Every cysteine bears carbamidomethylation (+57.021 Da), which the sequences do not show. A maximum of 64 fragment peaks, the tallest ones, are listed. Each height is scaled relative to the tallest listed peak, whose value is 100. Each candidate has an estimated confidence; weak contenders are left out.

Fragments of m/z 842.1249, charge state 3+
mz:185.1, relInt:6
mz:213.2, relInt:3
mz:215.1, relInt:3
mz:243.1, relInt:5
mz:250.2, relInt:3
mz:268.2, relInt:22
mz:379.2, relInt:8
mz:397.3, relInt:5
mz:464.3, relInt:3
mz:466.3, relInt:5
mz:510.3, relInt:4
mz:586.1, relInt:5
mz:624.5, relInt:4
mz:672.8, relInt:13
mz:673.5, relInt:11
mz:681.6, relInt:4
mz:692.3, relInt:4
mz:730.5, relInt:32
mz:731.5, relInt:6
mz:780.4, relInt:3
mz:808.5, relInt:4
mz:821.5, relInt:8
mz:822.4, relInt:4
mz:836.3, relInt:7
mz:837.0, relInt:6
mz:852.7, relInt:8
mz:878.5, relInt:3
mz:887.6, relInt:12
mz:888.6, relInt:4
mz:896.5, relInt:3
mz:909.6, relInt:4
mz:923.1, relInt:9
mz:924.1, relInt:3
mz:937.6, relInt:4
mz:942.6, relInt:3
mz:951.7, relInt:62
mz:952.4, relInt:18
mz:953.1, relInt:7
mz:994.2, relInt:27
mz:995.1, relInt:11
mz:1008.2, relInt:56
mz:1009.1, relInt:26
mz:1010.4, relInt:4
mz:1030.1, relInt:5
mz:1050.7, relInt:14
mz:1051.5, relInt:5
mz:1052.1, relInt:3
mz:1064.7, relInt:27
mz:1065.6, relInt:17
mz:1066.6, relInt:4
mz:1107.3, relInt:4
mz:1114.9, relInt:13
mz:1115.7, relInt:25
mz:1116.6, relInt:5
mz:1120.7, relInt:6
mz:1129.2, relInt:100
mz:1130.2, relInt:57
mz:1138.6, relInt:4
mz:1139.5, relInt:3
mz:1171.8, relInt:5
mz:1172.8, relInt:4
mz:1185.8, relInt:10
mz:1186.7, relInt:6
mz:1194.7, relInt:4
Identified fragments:
268.2  y2 +IK(+8)
397.3  y3 +E
510.3  y4 +L
909.6  y9
852.7  y16(2+)
1030.1  y19(2+) +PEE
213.2  b2 +IV
466.3  b4 +SR(+10)
692.3  b6 +PE
821.5  b7 +E
730.5  b12(2+)
887.6  b16(2+)
923.1  b17(2+) +A
951.7  b18(2+) +G
1008.2  b19(2+) +L
1064.7  b20(2+) +L
1129.2  b21(2+) +E
1185.8  b22(2+) +I
250.2  y2-18
379.2  y3-18
185.1  a2
672.8  b11(2+) or b19(3+)
822.4  b7 13C
Likeliest peptide: IVSR(+10)PEELR(+10)EDDVGTGAGLLEIK(+8)
Probability: 99%
Modified residues: a heavy SILAC label on R4, a heavy SILAC label on R9 and a heavy SILAC label on K23 | Precursor error: -0.4 ppm | Cleavages seen: 13 of 22 | Source protein: T-complex protein 1 subunit gamma (CCT3, P49368) | Neutral mass: 2523.353 Da | Order not fixed by the main ion series: I1-V2, S3-R4, P5-E6, L8-D12, V13-G14, T15-G16

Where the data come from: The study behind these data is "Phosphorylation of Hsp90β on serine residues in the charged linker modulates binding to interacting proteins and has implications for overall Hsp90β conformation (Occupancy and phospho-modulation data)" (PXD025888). Material from Homo sapiens was analysed. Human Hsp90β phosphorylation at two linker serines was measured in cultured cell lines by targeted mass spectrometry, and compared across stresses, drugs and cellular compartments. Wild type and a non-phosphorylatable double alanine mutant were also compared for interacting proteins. The data come from Orbitrap Fusion. Fragments were measured at unit resolution, so match them within 0.5 m/z.